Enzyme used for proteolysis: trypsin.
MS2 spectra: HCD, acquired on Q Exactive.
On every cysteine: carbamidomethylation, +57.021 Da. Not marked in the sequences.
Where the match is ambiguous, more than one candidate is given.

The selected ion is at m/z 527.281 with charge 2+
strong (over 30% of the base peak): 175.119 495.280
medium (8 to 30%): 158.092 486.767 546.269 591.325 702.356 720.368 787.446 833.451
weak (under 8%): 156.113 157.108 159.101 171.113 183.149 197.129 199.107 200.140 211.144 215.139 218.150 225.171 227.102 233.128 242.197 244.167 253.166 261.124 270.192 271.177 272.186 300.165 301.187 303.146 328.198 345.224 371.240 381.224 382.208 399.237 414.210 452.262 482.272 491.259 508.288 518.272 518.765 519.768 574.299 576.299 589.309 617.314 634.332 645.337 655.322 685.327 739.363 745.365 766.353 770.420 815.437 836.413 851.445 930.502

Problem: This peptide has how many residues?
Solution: 8 residues long.

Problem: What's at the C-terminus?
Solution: Arginine, symbol R.

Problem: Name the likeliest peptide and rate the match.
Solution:
* RLEM(ox)YGIR (99%)

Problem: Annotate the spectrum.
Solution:
175.12: y1
345.22: y3
508.29: y4
655.32: y5
270.19: b2
399.24: b3
546.27: b4
766.35: b6
157.11: y1-H2O
158.09: y1-NH3
271.18: y2-NH3
328.20: y3-NH3
491.26: y4-NH3
591.33: y5-CH4SO
720.37: y6-CH4SO
833.45: y7-CH4SO
253.17: b2-NH3
381.22: b3-H2O
382.21: b3-NH3
482.27: b4-CH4SO
645.34: b5-CH4SO
702.36: b6-CH4SO
815.44: b7-CH4SO
242.20: a2
371.24: a3
495.28: p-CH4SO^2+
518.27: p-H2O^2+
518.77: p-NH3^2+